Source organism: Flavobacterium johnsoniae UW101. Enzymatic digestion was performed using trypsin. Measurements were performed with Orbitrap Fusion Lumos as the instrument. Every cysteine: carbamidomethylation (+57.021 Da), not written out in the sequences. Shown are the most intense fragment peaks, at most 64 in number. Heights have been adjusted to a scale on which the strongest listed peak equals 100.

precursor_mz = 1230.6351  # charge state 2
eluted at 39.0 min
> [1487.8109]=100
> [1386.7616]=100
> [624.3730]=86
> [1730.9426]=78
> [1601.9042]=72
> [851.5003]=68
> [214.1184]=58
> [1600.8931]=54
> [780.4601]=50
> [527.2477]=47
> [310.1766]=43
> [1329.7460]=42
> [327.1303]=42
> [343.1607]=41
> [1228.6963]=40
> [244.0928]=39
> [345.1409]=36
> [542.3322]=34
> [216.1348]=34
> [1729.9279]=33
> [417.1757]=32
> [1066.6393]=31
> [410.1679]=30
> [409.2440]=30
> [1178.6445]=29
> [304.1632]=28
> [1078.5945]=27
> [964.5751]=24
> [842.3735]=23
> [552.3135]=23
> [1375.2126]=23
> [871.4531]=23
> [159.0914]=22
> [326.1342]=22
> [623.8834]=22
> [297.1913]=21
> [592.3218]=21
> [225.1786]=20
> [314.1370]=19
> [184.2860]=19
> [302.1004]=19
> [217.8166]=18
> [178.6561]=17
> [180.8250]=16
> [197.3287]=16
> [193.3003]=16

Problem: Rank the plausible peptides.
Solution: VNETTWELTGTYTIAGVSKVYK, probability 99%

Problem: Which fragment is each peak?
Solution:
mz,ion
310.18,y2 +YK
409.24,y3 +V
624.37,y5 +SK
780.46,y7 +GV
851.50,y8 +A
964.58,y9 +I
1228.70,y11 +YT
1329.75,y12 +T
1386.76,y13 +G
1487.81,y14 +T
1600.89,y15 +L
1729.93,y16 +E
214.12,b2 +VN
343.16,b3 +E
326.13,b3-NH3
527.25,b5-H2O
842.37,b7-H2O
216.13,int SK
244.09,int NE
327.13,int NET-H2O
345.14,int NET
417.18,int TWE
159.09,Imm-W
1601.90,y15 isotope

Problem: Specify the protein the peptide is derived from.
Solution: Lipid/polyisoprenoid-binding YceI-like domain-containing protein (Fjoh_1780, A5FJ04), residues 118 to 139.

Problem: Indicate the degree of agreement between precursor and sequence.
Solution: Referenced to the computed m/z of 1230.6365, the error is -1.1 ppm.